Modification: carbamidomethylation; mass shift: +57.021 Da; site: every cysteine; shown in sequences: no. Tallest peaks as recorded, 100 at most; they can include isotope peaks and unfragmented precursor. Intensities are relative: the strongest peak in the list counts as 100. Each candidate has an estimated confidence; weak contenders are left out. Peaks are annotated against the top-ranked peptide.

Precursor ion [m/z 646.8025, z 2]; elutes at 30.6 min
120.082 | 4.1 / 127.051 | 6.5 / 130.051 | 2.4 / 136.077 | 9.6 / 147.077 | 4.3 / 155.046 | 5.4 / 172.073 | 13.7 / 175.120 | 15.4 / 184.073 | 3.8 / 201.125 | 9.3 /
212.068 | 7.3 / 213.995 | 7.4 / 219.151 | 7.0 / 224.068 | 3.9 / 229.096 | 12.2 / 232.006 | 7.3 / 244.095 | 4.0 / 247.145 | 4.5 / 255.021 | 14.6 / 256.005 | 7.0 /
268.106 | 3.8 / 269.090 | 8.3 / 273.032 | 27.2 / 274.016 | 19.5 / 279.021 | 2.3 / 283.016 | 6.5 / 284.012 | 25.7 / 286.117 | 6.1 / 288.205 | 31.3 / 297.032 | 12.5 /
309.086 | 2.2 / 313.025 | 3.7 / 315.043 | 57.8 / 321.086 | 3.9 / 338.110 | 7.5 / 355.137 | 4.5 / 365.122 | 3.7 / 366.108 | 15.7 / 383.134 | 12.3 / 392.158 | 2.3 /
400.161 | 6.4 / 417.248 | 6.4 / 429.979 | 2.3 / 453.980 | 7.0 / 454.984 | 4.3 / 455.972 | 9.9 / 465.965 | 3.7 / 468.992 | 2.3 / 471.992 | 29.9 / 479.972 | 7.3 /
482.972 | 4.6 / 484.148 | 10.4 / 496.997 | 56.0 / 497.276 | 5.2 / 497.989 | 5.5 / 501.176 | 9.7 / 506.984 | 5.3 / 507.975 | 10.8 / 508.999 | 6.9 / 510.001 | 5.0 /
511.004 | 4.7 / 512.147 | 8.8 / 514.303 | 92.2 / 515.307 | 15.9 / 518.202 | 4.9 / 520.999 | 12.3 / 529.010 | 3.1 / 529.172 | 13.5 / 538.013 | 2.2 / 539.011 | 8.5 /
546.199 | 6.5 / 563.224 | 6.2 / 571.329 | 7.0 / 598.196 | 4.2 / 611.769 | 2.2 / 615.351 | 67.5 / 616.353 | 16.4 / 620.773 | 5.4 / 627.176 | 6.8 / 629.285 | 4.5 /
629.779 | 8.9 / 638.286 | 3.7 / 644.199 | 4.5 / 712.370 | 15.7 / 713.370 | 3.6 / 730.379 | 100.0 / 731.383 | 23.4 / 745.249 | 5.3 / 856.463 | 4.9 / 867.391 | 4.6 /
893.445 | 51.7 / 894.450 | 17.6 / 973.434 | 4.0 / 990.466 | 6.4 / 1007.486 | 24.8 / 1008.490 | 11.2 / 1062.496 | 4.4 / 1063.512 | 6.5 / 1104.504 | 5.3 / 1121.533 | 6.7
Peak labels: y1 +R (175.120); y2 +L (288.205); y3 +E (417.248); y4 +P (514.303); y5 +T (615.351); y6 +D (730.379); y7 +Y (893.445); y8 +N (1007.486); y9 +N (1121.533); b2 +GN (172.073); b3 +N (286.117); b4 +N (400.161); b5 +Y (563.224); y4-17 (497.276); y6-18 (712.370); y8-17 (990.466); y9-17 (1104.504); b2-17 (155.046); b3-18 (268.106); b3-17 (269.090); b4-17 (383.134); b5-17 (546.199); precursor-17(2+) (638.286); NN internal (229.096); NNY internal (392.158); Imm-Y (136.077); y4 isotope (515.307); y5 isotope (616.353); y6-18 isotope (713.370); y6 isotope (731.383); y7 isotope (894.450); y8 isotope (1008.490)
Proposed peptide: GNNNYDTPELR, probability 0.99
Modifications: none
Elemental formula: C53H81N17O21
Calculated monoisotopic mass: 1291.5793 Da
Explained intensity: 51%
From protein: Neuropilin-1 (NRP1, O14786)
Residues: 542-552
Protein's organism: Homo sapiens
Observed mass: 1291.590 Da
Order taken from the database: G1-N2

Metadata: The analysed material came from Homo sapiens. The technique used to fragment the peptides was HCD.